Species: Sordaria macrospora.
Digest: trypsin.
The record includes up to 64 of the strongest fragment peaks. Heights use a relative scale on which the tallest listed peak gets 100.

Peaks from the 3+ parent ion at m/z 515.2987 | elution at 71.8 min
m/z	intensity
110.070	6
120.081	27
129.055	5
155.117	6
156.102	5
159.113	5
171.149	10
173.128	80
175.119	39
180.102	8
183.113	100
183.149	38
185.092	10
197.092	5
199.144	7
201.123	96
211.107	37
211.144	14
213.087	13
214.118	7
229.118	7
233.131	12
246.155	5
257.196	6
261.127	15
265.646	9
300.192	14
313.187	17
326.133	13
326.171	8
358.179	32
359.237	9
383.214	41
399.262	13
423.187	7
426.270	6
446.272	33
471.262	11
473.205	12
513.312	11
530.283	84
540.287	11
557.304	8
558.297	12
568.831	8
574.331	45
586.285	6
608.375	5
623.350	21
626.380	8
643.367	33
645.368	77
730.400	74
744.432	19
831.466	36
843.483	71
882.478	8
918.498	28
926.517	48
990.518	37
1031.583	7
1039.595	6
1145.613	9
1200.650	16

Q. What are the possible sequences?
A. TVVVNLSSVAQSLAR (99%)

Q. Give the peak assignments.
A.
| m/z | ion |
|---|---|
| 171.149 | int(VV-CO) |
| 173.128 | a2 |
| 175.119 | y1 |
| 183.113 | b2-H2O |
| 199.144 | int(VV) |
| 201.123 | b2 |
| 214.118 | int(VN) |
| 246.155 | y2 |
| 300.192 | b3 |
| 313.187 | int(VVN) |
| 359.237 | y3 |
| 399.262 | b4 |
| 426.270 | int(VVNL) |
| 446.272 | y4 |
| 557.304 | y5-NH3 |
| 574.331 | y5 |
| 608.375 | b6-H2O |
| 626.380 | b6 |
| 645.368 | y6 |
| 744.432 | y7 |
| 831.466 | y8 |
| 918.498 | y9 |
| 1031.583 | y10 |

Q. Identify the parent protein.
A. W2 domain-containing protein (SMACR_06459, A0A8S8ZMJ6), residues 36 to 50.